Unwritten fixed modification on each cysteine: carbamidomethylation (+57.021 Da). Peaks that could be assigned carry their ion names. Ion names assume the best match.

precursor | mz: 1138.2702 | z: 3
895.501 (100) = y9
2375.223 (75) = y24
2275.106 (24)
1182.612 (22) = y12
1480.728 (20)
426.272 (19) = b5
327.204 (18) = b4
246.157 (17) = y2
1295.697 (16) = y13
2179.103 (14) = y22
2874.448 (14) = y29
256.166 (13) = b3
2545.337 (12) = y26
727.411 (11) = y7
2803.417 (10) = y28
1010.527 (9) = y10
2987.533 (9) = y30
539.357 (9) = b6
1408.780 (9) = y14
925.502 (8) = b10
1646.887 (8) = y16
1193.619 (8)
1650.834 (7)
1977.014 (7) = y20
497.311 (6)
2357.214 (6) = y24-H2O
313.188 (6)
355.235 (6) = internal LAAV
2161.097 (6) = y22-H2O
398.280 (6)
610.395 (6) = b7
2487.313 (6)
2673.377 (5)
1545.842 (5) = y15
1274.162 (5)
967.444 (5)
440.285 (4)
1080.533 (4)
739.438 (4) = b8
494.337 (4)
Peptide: ALAAVLAEEGLPVTTGGTDTHLITADPAPLGVDAR (99%)
Chemical formula: C149H246N40O51
Theoretical neutral mass: 3411.7886 Da
Explained intensity: 80%
Precursor neutral mass: 3411.789 Da
Order taken from the database: A1-A3, P12-V13, G16-D19, T24-A25, P27-A28, P29-D33, A34-R35

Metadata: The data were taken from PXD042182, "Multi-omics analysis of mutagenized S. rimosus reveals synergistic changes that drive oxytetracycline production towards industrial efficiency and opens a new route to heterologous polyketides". Species of origin: Streptomyces rimosus subsp. rimosus. Recorded for this sample: material: cells. Proteins were proteolysed with trypsin. Measurements were performed with Q Exactive HF as the instrument. The peak lists were processed by MaxQuant, which moves fragments of known charge to their 1+ m/z.